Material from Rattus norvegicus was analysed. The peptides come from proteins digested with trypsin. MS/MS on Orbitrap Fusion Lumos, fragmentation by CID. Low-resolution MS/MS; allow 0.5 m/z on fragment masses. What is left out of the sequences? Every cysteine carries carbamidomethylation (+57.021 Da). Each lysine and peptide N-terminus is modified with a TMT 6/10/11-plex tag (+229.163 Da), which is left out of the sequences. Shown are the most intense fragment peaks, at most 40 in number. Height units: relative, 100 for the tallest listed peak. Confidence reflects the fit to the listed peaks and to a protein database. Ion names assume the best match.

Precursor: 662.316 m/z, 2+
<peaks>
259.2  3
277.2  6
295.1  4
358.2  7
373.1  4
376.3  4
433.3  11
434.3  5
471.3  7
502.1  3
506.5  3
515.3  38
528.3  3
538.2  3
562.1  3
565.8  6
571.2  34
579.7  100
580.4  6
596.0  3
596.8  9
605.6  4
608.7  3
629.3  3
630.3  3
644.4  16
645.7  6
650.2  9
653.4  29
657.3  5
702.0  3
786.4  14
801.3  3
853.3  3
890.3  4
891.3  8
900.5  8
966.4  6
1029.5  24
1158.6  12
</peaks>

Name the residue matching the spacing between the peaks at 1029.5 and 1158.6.
The spacing comes out at 129.1. That corresponds to glutamate (E), residue mass 129.0.

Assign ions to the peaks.
y2 295.1
y4 538.2
y7 853.3
y8 966.4
b1 358.2
b2 471.3
b3 528.3
b4 657.3
b5 786.4
b6 900.5
b7 1029.5
b8 1158.6
y2-H2O 277.2
y5-NH3 650.2
a4 629.3
prec-H2O++ 653.4

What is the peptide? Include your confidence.
QLGEENEEF
Estimated confidence: secure, 99%

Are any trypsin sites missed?
No missed sites.

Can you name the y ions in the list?
y2, y4, y7 and y8.

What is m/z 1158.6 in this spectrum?
Ion: b8. m/z: 1158.6. Corresponds to the first 8 residues (QLGEENEE), charge 1+.